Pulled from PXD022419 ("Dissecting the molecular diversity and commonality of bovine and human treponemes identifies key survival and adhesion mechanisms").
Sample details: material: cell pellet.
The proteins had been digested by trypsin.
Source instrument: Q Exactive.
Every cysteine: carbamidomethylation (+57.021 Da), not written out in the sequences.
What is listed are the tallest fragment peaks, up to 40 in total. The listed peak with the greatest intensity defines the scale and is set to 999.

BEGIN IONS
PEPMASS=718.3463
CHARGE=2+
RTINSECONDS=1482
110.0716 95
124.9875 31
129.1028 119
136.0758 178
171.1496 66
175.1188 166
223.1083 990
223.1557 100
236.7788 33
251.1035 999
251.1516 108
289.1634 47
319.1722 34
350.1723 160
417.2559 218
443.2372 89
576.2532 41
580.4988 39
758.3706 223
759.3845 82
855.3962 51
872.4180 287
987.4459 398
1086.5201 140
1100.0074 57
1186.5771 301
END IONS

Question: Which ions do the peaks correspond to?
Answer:
175.1188 → y1
289.1634 → y2
417.2559 → y3
758.3706 → y6
872.4180 → y7
987.4459 → y8
1086.5201 → y9
251.1035 → b2
350.1723 → b3
855.3962 → y7-NH3
223.1083 → a2
136.0758 → immonium Y

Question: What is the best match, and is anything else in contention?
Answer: SYVVDNPEDKNR (secure, 99%)

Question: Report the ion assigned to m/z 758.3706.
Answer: The ion y6 accounts for m/z 758.3706: the last 6 residues (PEDKNR), charge 1+.